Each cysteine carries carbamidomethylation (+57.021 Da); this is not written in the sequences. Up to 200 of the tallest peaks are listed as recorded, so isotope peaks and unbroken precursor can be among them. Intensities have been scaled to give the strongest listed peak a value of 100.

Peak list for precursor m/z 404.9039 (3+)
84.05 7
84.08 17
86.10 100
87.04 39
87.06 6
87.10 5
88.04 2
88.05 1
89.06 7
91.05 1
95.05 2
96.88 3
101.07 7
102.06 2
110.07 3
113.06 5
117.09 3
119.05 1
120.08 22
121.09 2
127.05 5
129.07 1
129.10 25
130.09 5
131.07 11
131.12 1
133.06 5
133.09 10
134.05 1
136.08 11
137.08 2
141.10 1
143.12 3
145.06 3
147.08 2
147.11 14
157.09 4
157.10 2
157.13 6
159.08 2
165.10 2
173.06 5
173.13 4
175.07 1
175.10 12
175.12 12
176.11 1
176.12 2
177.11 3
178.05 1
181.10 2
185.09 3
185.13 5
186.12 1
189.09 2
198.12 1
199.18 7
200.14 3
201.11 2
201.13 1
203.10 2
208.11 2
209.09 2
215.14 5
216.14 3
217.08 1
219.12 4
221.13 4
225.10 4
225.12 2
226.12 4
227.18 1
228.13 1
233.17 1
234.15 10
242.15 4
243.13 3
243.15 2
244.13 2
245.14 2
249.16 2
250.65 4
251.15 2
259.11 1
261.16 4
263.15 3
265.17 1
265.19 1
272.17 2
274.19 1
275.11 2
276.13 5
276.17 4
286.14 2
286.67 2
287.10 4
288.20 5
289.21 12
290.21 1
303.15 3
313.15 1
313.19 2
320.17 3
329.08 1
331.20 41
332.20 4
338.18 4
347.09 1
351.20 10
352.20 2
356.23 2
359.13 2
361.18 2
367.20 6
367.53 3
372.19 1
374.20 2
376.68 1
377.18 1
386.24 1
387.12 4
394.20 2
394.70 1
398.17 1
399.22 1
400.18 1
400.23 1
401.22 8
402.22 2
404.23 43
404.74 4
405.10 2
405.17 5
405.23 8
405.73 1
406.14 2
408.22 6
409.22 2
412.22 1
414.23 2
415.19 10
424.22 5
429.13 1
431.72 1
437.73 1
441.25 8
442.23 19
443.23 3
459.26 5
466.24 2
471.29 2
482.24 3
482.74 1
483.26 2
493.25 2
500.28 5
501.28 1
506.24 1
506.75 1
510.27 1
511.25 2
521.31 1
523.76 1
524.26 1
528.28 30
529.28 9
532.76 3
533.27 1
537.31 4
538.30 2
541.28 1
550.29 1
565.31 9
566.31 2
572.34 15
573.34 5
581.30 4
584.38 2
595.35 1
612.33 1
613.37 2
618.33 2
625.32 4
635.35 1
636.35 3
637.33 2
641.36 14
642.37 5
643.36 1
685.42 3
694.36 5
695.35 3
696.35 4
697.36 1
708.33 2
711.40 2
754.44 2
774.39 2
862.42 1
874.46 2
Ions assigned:
  147.11 y1+
  234.15 y2+
  331.20 y3+
  459.26 y4+
  572.34 y5+
  286.67 y5++
  685.42 y6+
  243.15 b2+
  415.19 b4+
  528.28 b5+
  641.36 b6+
  129.10 y1-H2O+
  130.09 y1-NH3+
  216.14 y2-H2O+
  313.19 y3-H2O+
  157.10 y3-H2O++
  441.25 y4-H2O+
  442.23 y4-NH3+
  221.13 y4-H2O++
  226.12 b2-NH3+
  398.17 b4-NH3+
  510.27 b5-H2O+
  511.25 b5-NH3+
  87.06 a1+
  272.17 a3+
  500.28 a5+
  613.37 a6+
  185.09 int. PS
  186.12 int. KG
  199.18 int. IL-CO
  227.18 int. IL
  242.15 int. IQ
  286.14 int. GDI
  313.15 int. QPS
  399.22 int. GDIL
  414.23 int. KGDI
  84.05 imm Q-NH3
  84.08 imm K-NH3
  86.10 imm L/I
  88.04 imm D
  101.07 imm Q
  87.10 imm L/I isotope
  332.20 y3+ isotope
  443.23 y4-NH3+ isotope
  501.28 a5+ isotope
  529.28 b5+ isotope
  573.34 y5+ isotope
  642.37 b6+ isotope
Proposed peptide: NKGDILIQPSK (very high, 99%)
Elemental formula: C53H93N15O17; Explained intensity: 44%; Bonds covered: 8 of 10; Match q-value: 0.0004; Protein's organism: Saccharomyces cerevisiae; Observed mass: 1211.690 Da
Looks chimeric with: GDNIFKN, charge 2, m/z 404.20; its peaks: y1+ 133.06, b2+ 173.06, y2+ 261.16, b3+ 287.10, b4+ 400.18, y3+ 408.22, y4+ 521.31, y5+ 635.35

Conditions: Taxon: Saccharomyces cerevisiae. The sample: treatment: anti-FLAG pull-down (bait Xrn1-FLAG); extract: SDS-PAGE in-gel tryptic digest. Enzymatic digestion was performed using trypsin. Fragmentation: HCD; instrument: Q Exactive.